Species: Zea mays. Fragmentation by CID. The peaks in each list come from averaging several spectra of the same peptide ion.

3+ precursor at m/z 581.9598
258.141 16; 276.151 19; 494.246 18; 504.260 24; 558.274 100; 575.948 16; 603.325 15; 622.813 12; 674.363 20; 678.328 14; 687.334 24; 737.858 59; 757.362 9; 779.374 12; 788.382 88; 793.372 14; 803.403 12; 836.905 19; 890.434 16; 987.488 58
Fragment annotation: 276.151 is y2 +EK | 504.260 is y4 +VE | 603.325 is y5 +V | 674.363 is y6 +A | 803.403 is y7 +E | 890.434 is y8 +S | 987.488 is y9 +P | 494.246 is y9++ | 622.813 is y11++ +EK | 687.334 is y12++ +E | 737.858 is y13++ +T | 788.382 is y14++ +T | 836.905 is y15++ +P | 558.274 is y15+++ | 757.362 is b7 | 258.141 is y2-H2O | 678.328 is y12-H2O++ | 779.374 is y14-H2O++ | 575.948 is prec-H2O+++
Suggested sequence: APTTEEKPSEAVVEEK
Certainty: 99%
Modified residues: none
Theoretical neutral mass: 1742.8574 Da
Share of listed intensity explained: 98%
Cleavages seen: 12 of 15
Residues the ladder does not order: E6-K7, V13-E14, E15-K16